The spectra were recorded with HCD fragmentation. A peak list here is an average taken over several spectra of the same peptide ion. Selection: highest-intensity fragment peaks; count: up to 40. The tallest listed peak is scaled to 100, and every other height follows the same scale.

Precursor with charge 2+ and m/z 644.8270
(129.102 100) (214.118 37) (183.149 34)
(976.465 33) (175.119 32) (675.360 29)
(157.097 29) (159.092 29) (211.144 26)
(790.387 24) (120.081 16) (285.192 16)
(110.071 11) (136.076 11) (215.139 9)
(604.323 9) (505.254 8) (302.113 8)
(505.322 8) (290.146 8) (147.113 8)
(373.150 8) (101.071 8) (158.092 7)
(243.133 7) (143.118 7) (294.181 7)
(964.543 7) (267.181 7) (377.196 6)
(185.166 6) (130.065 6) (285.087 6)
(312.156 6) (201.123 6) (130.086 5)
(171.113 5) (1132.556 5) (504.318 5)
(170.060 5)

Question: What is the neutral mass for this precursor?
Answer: A neutral mass of 1287.639 Da follows from (m/z − 1.00728) × 2.

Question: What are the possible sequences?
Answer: GVGVWDAVQAMR, very strong, 99%

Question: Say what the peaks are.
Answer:
immonium Q	101.071
a(2)	129.102
int(AV-CO)	143.118
b(2)	157.097
y(1)-NH3	158.092
immonium W	159.092
int(AV)	171.113
y(1)	175.119
b(3)	214.118
int(WD)	302.113
int(WDA)	373.150
y(3)	377.196
y(4)	505.254
y(5)	604.323
y(6)	675.360
y(7)	790.387
y(8)	976.465
y(10)	1132.556

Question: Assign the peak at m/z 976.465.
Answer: You are looking at y(8) at m/z 976.465, which corresponds to the last 8 residues (WDAVQAMR), charge 1+.

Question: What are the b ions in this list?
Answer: b2 and b3.